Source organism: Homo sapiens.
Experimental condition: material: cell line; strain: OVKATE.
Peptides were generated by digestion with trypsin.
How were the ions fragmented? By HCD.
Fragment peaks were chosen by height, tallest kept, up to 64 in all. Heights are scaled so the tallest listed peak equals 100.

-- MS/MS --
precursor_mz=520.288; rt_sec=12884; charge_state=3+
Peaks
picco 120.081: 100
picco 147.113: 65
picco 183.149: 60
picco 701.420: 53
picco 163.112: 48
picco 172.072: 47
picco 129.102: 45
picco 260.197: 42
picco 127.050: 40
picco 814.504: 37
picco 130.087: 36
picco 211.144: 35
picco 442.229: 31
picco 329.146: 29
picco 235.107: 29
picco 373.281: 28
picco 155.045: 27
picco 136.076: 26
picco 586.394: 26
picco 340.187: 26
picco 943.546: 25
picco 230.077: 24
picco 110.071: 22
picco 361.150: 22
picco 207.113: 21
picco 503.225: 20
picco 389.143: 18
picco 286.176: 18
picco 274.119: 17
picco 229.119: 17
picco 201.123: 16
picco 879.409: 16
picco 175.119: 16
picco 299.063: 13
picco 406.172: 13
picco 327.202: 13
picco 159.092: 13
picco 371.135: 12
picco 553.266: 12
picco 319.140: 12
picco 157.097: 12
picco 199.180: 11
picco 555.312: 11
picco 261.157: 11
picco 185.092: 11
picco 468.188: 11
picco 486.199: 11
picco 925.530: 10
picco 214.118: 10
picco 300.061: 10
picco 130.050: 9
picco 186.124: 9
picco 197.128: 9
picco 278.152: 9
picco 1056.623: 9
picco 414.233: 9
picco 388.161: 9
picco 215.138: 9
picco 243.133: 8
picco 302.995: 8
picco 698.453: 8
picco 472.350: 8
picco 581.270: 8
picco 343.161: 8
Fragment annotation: 147.113 [y1]; 260.197 [y2]; 373.281 [y3]; 472.350 [y4]; 586.394 [y5]; 701.420 [y6]; 814.504 [y7]; 943.546 [y8]; 1056.623 [y9]; 172.072 [b2]; 319.140 [b3]; 406.172 [b4]; 503.225 [b5]; 129.102 [y1-18]; 130.087 [y1-17]; 925.530 [y8-18]; 155.045 [b2-17]; 388.161 [b4-18]; 389.143 [b4-17]; 486.199 [b5-17]; 157.097 [internal SP-28]; 183.149 [internal PL-28]; 185.092 [internal SP]; 186.124 [internal NV-28]; 201.123 [internal LD-28]; 207.113 [internal FS-28]; 211.144 [internal PL]; 214.118 [internal NV]; 215.138 [internal LE-28]; 229.119 [internal LD]; 230.077 [internal DN]; 235.107 [internal FS]; 243.133 [internal LE]; 327.202 [internal NVL]; 329.146 [internal DNV]; 340.187 [internal PLE]; 343.161 [internal LDN]; 442.229 [internal LDNV]; 120.081 [Imm-F]
Shortlist: {"GNFSPLELDNVLLK": 0.99}
Modified residues: none
Molecular formula: C71H115N17O22
Protein: Rho GTPase-activating protein 29 (ARHGAP29, Q52LW3)
Location: 187-200
Neutral mass: 1557.842 Da
Order taken from the database: G1-N2